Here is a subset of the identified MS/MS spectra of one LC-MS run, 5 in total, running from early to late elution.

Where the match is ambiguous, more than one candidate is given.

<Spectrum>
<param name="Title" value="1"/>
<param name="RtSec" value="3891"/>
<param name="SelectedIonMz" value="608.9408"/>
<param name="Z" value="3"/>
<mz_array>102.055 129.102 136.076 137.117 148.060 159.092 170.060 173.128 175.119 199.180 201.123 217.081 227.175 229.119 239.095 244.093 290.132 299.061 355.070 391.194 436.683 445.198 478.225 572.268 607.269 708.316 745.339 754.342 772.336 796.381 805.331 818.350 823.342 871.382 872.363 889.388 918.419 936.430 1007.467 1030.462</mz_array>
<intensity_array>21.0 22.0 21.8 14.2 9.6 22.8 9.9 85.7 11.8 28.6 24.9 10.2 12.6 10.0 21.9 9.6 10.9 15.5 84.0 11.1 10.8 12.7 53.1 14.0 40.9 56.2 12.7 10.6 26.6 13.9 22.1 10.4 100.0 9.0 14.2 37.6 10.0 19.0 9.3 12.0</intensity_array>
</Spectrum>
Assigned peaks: [(175.119, "y(1)"), (391.194, "y(3)"), (478.225, "y(4)"), (607.269, "y(5)"), (708.316, "y(6)"), (823.342, "y(7)"), (936.430, "y(8)"), (1007.467, "y(9)"), (754.342, "y(13)^2"), (818.350, "b(6)"), (889.388, "b(7)"), (445.198, "b(7)^2"), (805.331, "y(7)-H2O"), (918.419, "y(8)-H2O"), (745.339, "y(13)-H2O^2"), (871.382, "b(7)-H2O"), (872.363, "b(7)-NH3"), (436.683, "b(7)-NH3^2"), (290.132, "a(2)"), (201.123, "int LD-CO"), (217.081, "int DT"), (229.119, "int LD"), (244.093, "int NE"), (102.055, "immonium E"), (159.092, "immonium W")]
Call: WMKNEEALDTESSER
Probability correct: 99%
Mass error: +0.5 ppm | Measured neutral mass: 1823.801 Da

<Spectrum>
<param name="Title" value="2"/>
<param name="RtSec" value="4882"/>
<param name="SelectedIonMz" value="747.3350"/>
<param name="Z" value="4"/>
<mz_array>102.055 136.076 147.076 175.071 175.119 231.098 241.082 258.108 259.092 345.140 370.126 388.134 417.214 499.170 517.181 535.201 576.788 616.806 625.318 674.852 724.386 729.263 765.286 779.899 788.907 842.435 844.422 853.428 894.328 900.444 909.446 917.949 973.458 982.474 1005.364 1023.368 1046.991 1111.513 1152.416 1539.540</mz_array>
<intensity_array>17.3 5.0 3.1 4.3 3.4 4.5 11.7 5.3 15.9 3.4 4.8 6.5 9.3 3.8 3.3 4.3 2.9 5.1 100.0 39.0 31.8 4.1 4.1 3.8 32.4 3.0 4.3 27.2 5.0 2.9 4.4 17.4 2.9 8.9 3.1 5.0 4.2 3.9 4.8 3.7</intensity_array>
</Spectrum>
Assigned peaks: [(175.119, "y(1)"), (576.788, "y(9)^2"), (625.318, "y(10)^2"), (417.214, "y(10)^3"), (674.852, "y(11)^2"), (724.386, "y(12)^2"), (788.907, "y(13)^2"), (853.428, "y(14)^2"), (917.949, "y(15)^2"), (982.474, "y(16)^2"), (1046.991, "y(17)^2"), (1111.513, "y(18)^2"), (175.071, "b(2)"), (535.201, "b(6)"), (765.286, "b(8)"), (894.328, "b(9)"), (1023.368, "b(10)"), (1152.416, "b(11)"), (1539.540, "b(14)"), (616.806, "y(10)-NH3^2"), (779.899, "y(13)-H2O^2"), (844.422, "y(14)-H2O^2"), (973.458, "y(16)-H2O^2"), (258.108, "b(3)-H2O"), (345.140, "b(4)-H2O"), (1005.364, "b(10)-H2O"), (147.076, "a(2)"), (231.098, "int TE"), (241.082, "int EE-H2O"), (259.092, "int EE"), (370.126, "int EEE-H2O"), (388.134, "int EEE"), (517.181, "int EEEE"), (102.055, "immonium E")]
Call: SSTSGDTEEEEEEEVVPFSSDEQKRR
Probability correct: 99%
Mass error: +5.0 ppm | Measured neutral mass: 2985.311 Da

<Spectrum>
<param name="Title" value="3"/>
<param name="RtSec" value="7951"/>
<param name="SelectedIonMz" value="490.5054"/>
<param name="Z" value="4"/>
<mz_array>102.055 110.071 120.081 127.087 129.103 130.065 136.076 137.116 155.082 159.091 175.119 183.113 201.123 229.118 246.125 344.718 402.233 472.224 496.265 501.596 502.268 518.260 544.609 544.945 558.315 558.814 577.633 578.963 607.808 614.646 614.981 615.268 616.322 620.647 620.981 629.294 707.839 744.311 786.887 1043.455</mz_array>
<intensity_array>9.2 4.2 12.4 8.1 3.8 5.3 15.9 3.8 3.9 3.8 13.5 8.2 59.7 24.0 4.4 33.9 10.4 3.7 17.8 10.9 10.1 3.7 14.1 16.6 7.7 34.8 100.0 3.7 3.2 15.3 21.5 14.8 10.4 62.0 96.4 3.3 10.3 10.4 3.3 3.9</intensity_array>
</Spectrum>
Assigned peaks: [(175.119, "y(1)"), (344.718, "y(5)^2"), (402.233, "y(6)^2"), (502.268, "y(8)^2"), (558.814, "y(9)^2"), (616.322, "y(10)^2"), (501.596, "y(12)^3"), (544.609, "y(13)^3"), (577.633, "y(14)^3"), (620.647, "y(15)^3"), (229.118, "b(2)"), (558.315, "y(4)-NH3"), (607.808, "y(10)-NH3^2"), (201.123, "a(2)"), (102.055, "immonium E"), (544.945, "y(13)^3+i"), (620.981, "y(15)^3+i")]
Call: VEVERDN[+0.9840]LAEDIMRLR
Probability correct: 98%
Mass error: +1.7 ppm | Measured neutral mass: 1957.992 Da

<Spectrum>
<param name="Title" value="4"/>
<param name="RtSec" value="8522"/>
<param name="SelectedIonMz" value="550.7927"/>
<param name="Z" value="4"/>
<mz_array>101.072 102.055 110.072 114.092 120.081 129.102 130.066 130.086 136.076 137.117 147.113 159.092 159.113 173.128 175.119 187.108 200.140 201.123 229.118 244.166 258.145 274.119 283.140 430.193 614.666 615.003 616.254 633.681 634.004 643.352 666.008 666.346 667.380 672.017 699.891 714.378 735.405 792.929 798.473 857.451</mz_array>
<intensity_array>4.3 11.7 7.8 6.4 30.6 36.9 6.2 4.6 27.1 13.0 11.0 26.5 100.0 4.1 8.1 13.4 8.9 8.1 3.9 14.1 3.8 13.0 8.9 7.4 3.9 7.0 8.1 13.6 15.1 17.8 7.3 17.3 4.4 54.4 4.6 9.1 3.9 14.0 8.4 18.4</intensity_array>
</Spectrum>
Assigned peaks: [(147.113, "y(1)"), (643.352, "y(10)^2"), (699.891, "y(11)^2"), (735.405, "y(12)^2"), (792.929, "y(13)^2"), (857.451, "y(14)^2"), (614.666, "y(15)^3"), (633.681, "y(16)^3"), (672.017, "y(17)^3"), (187.108, "b(2)"), (129.102, "y(1)-H2O"), (130.086, "y(1)-NH3"), (258.145, "y(2)-H2O"), (130.066, "y(2)-NH3^2"), (159.113, "a(2)"), (430.193, "int N[+0.9840]GKE"), (101.072, "immonium Q"), (102.055, "immonium E"), (159.092, "immonium W"), (615.003, "y(15)^3+i")]
Call: SVN[+0.9840]GKEDAIWNLLRQAQEK
Probability correct: 90%
Also possible: SVNGKEDAIWNLLRQAQEK as its M+1 isotope - 5%
Mass error: +6.0 ppm | Measured neutral mass: 2199.142 Da

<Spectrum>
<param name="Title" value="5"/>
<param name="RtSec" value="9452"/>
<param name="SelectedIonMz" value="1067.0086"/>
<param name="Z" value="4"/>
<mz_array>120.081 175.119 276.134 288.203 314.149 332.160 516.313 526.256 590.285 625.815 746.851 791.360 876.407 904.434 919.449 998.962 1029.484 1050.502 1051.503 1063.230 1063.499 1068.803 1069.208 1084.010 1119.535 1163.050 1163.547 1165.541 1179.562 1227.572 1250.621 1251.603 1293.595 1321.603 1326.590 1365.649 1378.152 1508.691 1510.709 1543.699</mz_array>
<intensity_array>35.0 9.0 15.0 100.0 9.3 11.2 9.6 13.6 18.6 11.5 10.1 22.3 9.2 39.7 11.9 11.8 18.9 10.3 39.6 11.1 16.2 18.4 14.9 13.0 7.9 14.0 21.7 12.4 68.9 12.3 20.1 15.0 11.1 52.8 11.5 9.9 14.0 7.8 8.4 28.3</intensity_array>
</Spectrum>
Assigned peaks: [(175.119, "y(1)"), (288.203, "y(2)"), (516.313, "y(4)"), (1050.502, "y(8)"), (1250.621, "y(10)"), (625.815, "y(10)^2"), (1365.649, "y(11)"), (998.962, "y(16)^2"), (1084.010, "y(18)^2"), (1119.535, "y(19)^2"), (1163.050, "y(20)^2"), (1227.572, "y(21)^2"), (1321.603, "y(23)^2"), (1378.152, "y(24)^2"), (1543.699, "y(27)^2"), (1029.484, "y(27)^3"), (791.360, "b(6)"), (904.434, "b(7)"), (1051.503, "b(8)"), (526.256, "b(8)^2"), (1179.562, "b(9)"), (590.285, "b(9)^2"), (1510.709, "b(12)"), (1326.590, "b(34)^3"), (746.851, "b(12)-H2O^2"), (276.134, "int FQ"), (314.149, "int PSF-H2O"), (332.160, "int PSF"), (120.081, "immonium F"), (1163.547, "y(20)^2+i")]
Call: FRC[+57.0215]PETLFQPSFIGMESAGIHETTYN[+0.9840]SIMKC[+57.0215]DIDIR
Probability correct: 99%
Mass error: +7.4 ppm | Measured neutral mass: 4264.005 Da

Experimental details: Biological source: Homo sapiens. Experimental condition: material: prostate tissue, FFPE radical prostatectomy; extract: whole cell protein extract, FASP digest; method: super-SILAC spike-in, SAX fractionation, Q Exactive. The protein sample was treated with trypsin for digestion. For these spectra the fragmentation method was HCD.